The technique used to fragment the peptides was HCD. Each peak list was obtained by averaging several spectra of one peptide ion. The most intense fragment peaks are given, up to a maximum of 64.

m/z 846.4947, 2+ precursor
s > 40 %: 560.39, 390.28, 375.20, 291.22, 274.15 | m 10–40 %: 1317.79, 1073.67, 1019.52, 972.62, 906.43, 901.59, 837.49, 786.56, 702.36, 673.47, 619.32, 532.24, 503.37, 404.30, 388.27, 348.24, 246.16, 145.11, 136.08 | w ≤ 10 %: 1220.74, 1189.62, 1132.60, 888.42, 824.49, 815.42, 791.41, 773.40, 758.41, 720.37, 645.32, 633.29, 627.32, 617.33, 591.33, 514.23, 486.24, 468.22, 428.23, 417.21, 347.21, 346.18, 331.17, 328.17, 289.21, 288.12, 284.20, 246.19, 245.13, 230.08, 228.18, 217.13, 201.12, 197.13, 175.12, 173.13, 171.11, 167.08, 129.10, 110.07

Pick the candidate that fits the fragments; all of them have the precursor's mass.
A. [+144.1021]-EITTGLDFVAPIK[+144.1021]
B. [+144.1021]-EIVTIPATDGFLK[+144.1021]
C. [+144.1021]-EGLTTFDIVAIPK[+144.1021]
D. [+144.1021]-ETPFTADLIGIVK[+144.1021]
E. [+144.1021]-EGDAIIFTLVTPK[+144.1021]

(D)
For the b and y ions, the match counts are 3 for A, 4 for B, 4 for C, 20 for D and 4 for E.

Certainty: almost certain
Peak labels: 291.22 y(1); 560.39 y(4); 390.28 y(2); 375.20 b(2); 274.15 b(1); 906.43 b(7); 145.11 whole tag; 673.47 y(5); 786.56 y(6); 246.16 a(1); 619.32 b(4); 532.24 internal-PFTAD; 1317.79 y(11); 837.49 p-H2O++; 503.37 y(3); 901.59 y(7); 1019.52 b(8); 972.62 y(8); 702.36 b(5)-H2O; 1073.67 y(9); 591.33 a(4); 645.32 internal-PFTADL; 346.18 internal-TPF; 217.13 internal-PF-CO; 347.21 a(2); 245.13 internal-PF; 1189.62 b(10); 328.17 internal-TPF-H2O; 773.40 b(6)-H2O; 1132.60 b(9); 888.42 b(7)-H2O; 288.12 internal-TAD; 791.41 b(6); 720.37 b(5); 1220.74 y(10); 171.11 internal-IG; 417.21 internal-PFTA; 284.20 internal-LIG